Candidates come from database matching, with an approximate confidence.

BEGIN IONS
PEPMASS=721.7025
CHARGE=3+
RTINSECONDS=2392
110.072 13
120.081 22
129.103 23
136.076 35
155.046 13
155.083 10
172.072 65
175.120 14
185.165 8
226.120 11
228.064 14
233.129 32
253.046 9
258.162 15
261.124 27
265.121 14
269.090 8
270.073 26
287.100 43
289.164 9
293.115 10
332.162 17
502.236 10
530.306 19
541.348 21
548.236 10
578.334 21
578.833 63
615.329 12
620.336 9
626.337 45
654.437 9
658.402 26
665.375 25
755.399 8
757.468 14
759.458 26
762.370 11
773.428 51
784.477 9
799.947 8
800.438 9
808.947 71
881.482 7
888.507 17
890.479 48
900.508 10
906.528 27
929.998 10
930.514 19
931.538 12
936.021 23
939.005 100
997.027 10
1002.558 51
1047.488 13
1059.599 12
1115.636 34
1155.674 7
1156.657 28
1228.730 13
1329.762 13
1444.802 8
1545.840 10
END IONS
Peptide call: NGDPYATDTLINMVKQINR
P(correct): 0.99
Other contenders: none in contention
Modifications: none; Elemental formula: C92H151N27O31S; Share of listed intensity explained: 62%; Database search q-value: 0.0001; Source protein: Aspartokinase (SAMN02745219_00325, A0A1M6B6H7); Residues: 46-64; Stretches of unproven order: N1-G2, Q16-I17
Labelled peaks:
| m/z | ion |
|---|---|
| 175.120 | y1 |
| 289.164 | y2 |
| 530.306 | y4 |
| 658.402 | y5 |
| 757.468 | y6 |
| 888.507 | y7 |
| 1002.558 | y8 |
| 1115.636 | y9 |
| 1228.730 | y10 |
| 1329.762 | y11 |
| 1444.802 | y12 |
| 1545.840 | y13 |
| 773.428 | y13^2 |
| 808.947 | y14^2 |
| 890.479 | y15^2 |
| 939.005 | y16^2 |
| 626.337 | y16^3 |
| 172.072 | b2 |
| 287.100 | b3 |
| 799.947 | y14-H2O^2 |
| 800.438 | y14-NH3^2 |
| 881.482 | y15-H2O^2 |
| 929.998 | y16-H2O^2 |
| 155.046 | b2-NH3 |
| 269.090 | b3-H2O |
| 270.073 | b3-NH3 |
| 233.129 | int(PY-CO) |
| 261.124 | int(PY) |
| 332.162 | int(PYA) |
| 548.236 | int(PYATD) |
| 136.076 | Y immonium |

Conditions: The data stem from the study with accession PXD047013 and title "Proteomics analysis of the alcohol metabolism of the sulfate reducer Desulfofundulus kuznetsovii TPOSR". Organism(s): Desulfofundulus sp. TPOSR. Recorded for this sample: strain: TPOSR (DSM 110707); genome: GCF_011393055.1; material: cells; treatment: lactate (20 mM) as electron donor; time: mid-exponential phase. Digest: trypsin. Run on Orbitrap Exploris 480, fragmented with HCD.